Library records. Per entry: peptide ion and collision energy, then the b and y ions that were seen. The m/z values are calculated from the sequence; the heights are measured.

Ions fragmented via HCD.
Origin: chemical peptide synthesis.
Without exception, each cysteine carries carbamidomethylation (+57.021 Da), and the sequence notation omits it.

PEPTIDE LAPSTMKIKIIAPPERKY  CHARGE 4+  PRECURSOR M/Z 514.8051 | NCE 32
```
182.081/7 <y1>
185.128/37 <b2>
233.642/4 <y3 2+>
346.690/5 <y5 2+>
395.216/100 <y6 2+>
405.580/2 <y10 3+>
430.735/12 <y7 2+>
443.275/1 <y11 3+>
466.277/4 <y3>
485.791/8 <b9 2+>
487.277/6 <y8 2+>
529.653/1 <y13 3+>
542.333/36 <b10 2+>
543.819/7 <y9 2+>
563.336/10 <y14 3+>
592.346/19 <y15 3+>
595.320/5 <y4>
607.866/5 <y10 2+>
624.697/36 <y16 3+>
648.376/5 <y17 3+>
664.408/1 <y11 2+>
692.373/40 <y5>
728.456/2 <y12 2+>
789.425/55 <y6>
793.976/2 <y13 2+>
844.500/2 <y14 2+>
860.462/19 <y7>
888.016/6 <y15 2+>
970.575/2 <b9>
973.547/8 <y8>
1083.659/5 <b10>
1086.631/2 <y9>
```

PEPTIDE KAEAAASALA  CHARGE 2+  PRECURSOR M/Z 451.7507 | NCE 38
```
200.139/3 <b2>
203.139/31 <y2>
271.650/1 <b6 2+>
315.166/5 <b7 2+>
329.182/5 <b3>
400.219/8 <b4>
471.256/20 <b5>
542.293/21 <b6>
629.325/39 <b7>
700.362/100 <b8>
813.446/6 <b9>
```

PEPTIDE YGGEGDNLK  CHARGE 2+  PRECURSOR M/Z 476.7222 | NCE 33
```
147.113/31 <y1>
221.092/29 <b2>
260.197/9 <y2>
278.114/9 <b3>
374.240/17 <y3>
489.267/5 <y4>
546.288/35 <y5>
675.331/8 <y6>
732.352/40 <y7>
789.374/100 <y8>
```

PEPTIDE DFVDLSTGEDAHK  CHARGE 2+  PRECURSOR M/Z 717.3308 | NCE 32
```
147.113/4 <y1>
263.103/100 <b2>
284.172/19 <y2>
355.209/17 <y3>
362.171/18 <b3>
422.693/2 <y8 2+>
470.236/8 <y4>
477.198/23 <b4>
479.235/3 <y9 2+>
536.749/3 <y10 2+>
586.283/4 <y11 2+>
590.282/3 <b5>
599.278/3 <y5>
656.300/18 <y6>
757.348/22 <y7>
844.380/50 <y8>
957.464/19 <y9>
1072.491/38 <y10>
1171.559/10 <y11>
```

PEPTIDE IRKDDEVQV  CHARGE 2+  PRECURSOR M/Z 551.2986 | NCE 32
```
118.086/10 <y1>
246.145/27 <y2>
270.192/6 <b2>
314.674/12 <b5 2+>
345.213/2 <y3>
379.196/19 <b6 2+>
398.287/2 <b3>
428.730/41 <b7 2+>
492.759/39 <b8 2+>
513.314/11 <b4>
628.341/38 <b5>
757.384/100 <b6>
832.405/1 <y7>
856.452/99 <b7>
984.511/16 <b8>
```

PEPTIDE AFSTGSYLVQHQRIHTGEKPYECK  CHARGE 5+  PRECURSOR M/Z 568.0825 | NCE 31
```
147.113/14 <y1>
219.113/44 <b2>
306.145/8 <b3>
307.143/41 <y2>
348.655/18 <y5 2+>
371.174/1 <y9 3+>
412.702/3 <y6 2+>
436.186/6 <y3>
505.734/3 <y8 2+>
506.589/3 <y12 3+>
530.279/3 <b14 3+>
549.275/8 <y13 3+>
556.258/10 <y9 2+>
594.962/22 <y14 3+>
599.249/6 <y4>
637.648/15 <y15 3+>
670.671/44 <y16 3+>
671.669/6 <b18 3+>
681.330/3 <y11 2+>
696.302/36 <y5>
708.365/45 <y17 3+>
714.368/6 <b19 3+>
759.380/9 <y12 2+>
762.720/36 <y18 3+>
791.730/29 <y19 3+>
810.738/100 <y20 3+>
823.409/12 <y13 2+>
824.397/12 <y6>
844.420/13 <y21 3+>
873.431/3 <y22 3+>
891.939/18 <y14 2+>
942.479/3 <b17 2+>
955.968/13 <y15 2+>
1005.502/12 <y16 2+>
1010.461/5 <y8>
1062.044/3 <y17 2+>
1111.509/6 <y9>
```

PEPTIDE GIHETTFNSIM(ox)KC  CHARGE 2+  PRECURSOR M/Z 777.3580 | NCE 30
```
179.048/26 <y1>
307.143/58 <y2>
308.172/74 <b3>
437.214/41 <b4>
454.179/40 <y3>
494.230/6 <b9 2+>
538.262/19 <b5>
567.263/4 <y4>
639.310/14 <b6>
654.295/13 <y5>
688.337/4 <b12 2+>
692.305/100 <y11 2+>
748.847/5 <y12 2+>
768.338/45 <y6>
786.378/10 <b7>
900.421/17 <b8>
915.406/10 <y7>
987.453/22 <b9>
1016.454/15 <y8>
1100.537/23 <b10>
1117.502/34 <y9>
1246.544/31 <y10>
1247.573/32 <b11>
```

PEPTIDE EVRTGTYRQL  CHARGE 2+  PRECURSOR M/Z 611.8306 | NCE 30
```
132.102/2 <y1>
260.160/3 <y2>
385.219/5 <b3>
416.262/2 <y3>
482.254/20 <b8 2+>
497.775/5 <y8 2+>
546.283/11 <b9 2+>
547.309/100 <y9 2+>
579.325/3 <y4>
644.336/2 <b6>
737.394/6 <y6>
807.400/4 <b7>
838.442/14 <y7>
```

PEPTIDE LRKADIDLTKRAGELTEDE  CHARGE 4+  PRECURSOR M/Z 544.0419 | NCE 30
```
148.060/45 <y1>
263.087/34 <y2>
349.221/2 <b6 2+>
406.735/6 <b7 2+>
463.277/4 <b8 2+>
513.801/3 <b9 2+>
523.302/9 <b14 3+>
560.997/16 <b15 3+>
584.352/7 <b5>
594.679/30 <b16 3+>
637.693/44 <b17 3+>
655.899/1 <b11 2+>
676.036/100 <b18 3+>
697.436/1 <b6>
784.449/7 <b14 2+>
812.462/6 <b7>
840.991/6 <b15 2+>
891.515/5 <b16 2+>
```

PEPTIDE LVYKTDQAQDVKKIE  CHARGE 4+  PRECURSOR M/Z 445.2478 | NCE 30
```
148.060/23 <y1>
213.160/25 <b2>
259.171/1 <y4 2+>
261.145/14 <y2>
308.705/52 <y5 2+>
366.219/5 <y6 2+>
389.239/26 <y3>
430.248/12 <y7 2+>
465.766/9 <y8 2+>
468.256/35 <y12 3+>
522.611/73 <y13 3+>
529.796/16 <y9 2+>
555.633/30 <y14 3+>
587.309/21 <y10 2+>
616.403/12 <y5>
637.833/100 <y11 2+>
695.372/24 <b12 2+>
701.880/40 <y12 2+>
731.430/17 <y6>
783.412/12 <y13 2+>
859.488/6 <y7>
930.525/4 <y8>
1058.584/3 <y9>
```

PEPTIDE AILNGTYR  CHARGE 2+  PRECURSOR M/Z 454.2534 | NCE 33
```
175.119/39 <y1>
185.128/47 <b2>
338.182/6 <y2>
439.230/4 <y3>
496.251/44 <y4>
610.294/100 <y5>
723.378/87 <y6>
```

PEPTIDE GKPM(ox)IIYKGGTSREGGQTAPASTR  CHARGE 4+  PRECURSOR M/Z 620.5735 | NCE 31
```
175.119/4 <y1>
186.124/21 <b2>
266.148/15 <y5 2+>
363.199/1 <y3>
434.236/3 <y4>
531.289/43 <y5>
543.296/1 <b5>
554.284/5 <y17 3+>
592.974/4 <b17 3+>
602.326/4 <y6>
608.638/3 <y18 3+>
626.656/4 <b18 3+>
646.333/1 <y19 3+>
650.335/3 <b19 3+>
656.380/4 <b6>
659.329/3 <y13 2+>
684.027/4 <y20 3+>
703.373/3 <y7>
709.853/3 <y14 2+>
733.039/4 <y21 3+>
738.363/8 <y15 2+>
765.390/100 <y22 3+>
766.874/47 <y16 2+>
796.417/1 <b15 2+>
819.443/5 <b7>
830.922/11 <y17 2+>
831.432/7 <y8>
888.957/1 <b17 2+>
912.453/11 <y18 2+>
939.481/3 <b18 2+>
968.995/4 <y19 2+>
974.999/3 <b19 2+>
1025.537/4 <y20 2+>
```